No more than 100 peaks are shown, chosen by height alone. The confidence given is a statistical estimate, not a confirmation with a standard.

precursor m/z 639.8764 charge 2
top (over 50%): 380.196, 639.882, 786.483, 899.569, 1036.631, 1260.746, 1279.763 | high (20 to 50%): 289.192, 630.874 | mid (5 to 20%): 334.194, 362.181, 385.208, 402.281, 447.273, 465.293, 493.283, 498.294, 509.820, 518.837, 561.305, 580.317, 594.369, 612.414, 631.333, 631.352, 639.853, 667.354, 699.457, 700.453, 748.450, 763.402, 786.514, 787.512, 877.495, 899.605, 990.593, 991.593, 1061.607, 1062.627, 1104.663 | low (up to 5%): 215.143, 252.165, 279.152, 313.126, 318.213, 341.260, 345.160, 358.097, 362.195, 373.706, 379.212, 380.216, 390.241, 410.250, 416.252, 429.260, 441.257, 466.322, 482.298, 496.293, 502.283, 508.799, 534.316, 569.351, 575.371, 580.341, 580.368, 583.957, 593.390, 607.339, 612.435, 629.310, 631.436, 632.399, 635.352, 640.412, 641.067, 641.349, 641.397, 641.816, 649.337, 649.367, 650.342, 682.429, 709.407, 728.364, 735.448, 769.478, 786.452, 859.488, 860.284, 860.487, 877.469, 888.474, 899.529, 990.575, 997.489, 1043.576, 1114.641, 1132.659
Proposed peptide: ELHISSPILAAK (99%)
Formula: C58H99N15O17
Monoisotopic mass: 1277.7343 Da
Mass error: +3.1 ppm
Intensity explained: 55%
Bond coverage: 10 of 11
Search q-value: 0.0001
Precursor neutral mass: 1277.738 Da
Peak annotations:
- y3, 289.192
- y4, 402.281
- y6, 612.414
- y7, 699.457
- y8, 786.483
- y9, 899.569
- y10, 1036.631
- y11++, 575.371
- b3, 380.196
- b4, 493.283
- b5, 580.317
- b6, 667.354
- b8, 877.495
- b9, 990.575
- b10, 1061.607
- b11, 1132.659
- y7-NH3, 682.429
- y10-H2O++, 509.820
- b3-H2O, 362.181
- b6-H2O, 649.337
- b7-H2O++, 373.706
- b8-H2O, 859.488
- b11-H2O, 1114.641
- a2, 215.143
- a11, 1104.663
- p-H2O++, 630.874
- p++, 639.882
- b6-H2O isotope, 650.342

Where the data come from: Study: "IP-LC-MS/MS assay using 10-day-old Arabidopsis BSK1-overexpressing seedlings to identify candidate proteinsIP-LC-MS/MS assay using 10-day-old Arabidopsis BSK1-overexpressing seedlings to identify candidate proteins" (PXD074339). The sample analysed here came from Arabidopsis thaliana. Experimental condition: material: seedlings; time: 10 days; extract: anti-GFP immunoprecipitation. Enzyme used for proteolysis: trypsin. The measurements used timsTOF Pro as the mass spectrometer and CID for fragmentation.